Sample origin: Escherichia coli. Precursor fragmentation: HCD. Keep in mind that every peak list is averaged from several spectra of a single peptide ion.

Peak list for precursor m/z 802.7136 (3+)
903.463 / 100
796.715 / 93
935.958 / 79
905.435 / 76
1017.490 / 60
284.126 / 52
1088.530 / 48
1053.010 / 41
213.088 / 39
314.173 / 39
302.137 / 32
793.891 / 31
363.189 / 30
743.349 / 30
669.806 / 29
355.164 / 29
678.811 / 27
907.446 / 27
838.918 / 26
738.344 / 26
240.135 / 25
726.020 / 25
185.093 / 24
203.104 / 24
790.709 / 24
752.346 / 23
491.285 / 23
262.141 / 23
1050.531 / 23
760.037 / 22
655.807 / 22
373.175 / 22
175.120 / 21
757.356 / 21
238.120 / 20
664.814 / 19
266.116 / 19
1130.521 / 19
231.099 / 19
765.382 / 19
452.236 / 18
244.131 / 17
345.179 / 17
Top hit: ETAAYGHFGREHFPWEKTDK (0.99)
Mods: none
Formula: C110H152N30O32
Calculated mass: 2405.1189 Da
Matched intensity: 72%
Backbone bonds with an ion: 13 of 19
Protein match: S-adenosylmethionine synthase (metK, P0A817)
Matched peaks: 262.141 y(2); 363.189 y(3); 491.285 y(4); 903.463 y(7); 452.236 y(7)²⁺; 1050.531 y(8); 765.382 y(12)²⁺; 838.918 y(13)²⁺; 907.446 y(14)²⁺; 935.958 y(15)²⁺; 1017.490 y(16)²⁺; 1053.010 y(17)²⁺; 1088.530 y(18)²⁺; 726.020 y(18)³⁺; 231.099 b(2); 302.137 b(3); 373.175 b(4); 678.811 b(12)²⁺; 752.346 b(13)²⁺; 1130.521 b(19)²⁺; 244.131 y(2)-H2O; 345.179 y(3)-H2O; 213.088 b(2)-H2O; 284.126 b(3)-H2O; 355.164 b(4)-H2O; 669.806 b(12)-H2O²⁺; 203.104 a(2); 796.715 precursor-H2O³⁺; 757.356 internal PWEKTD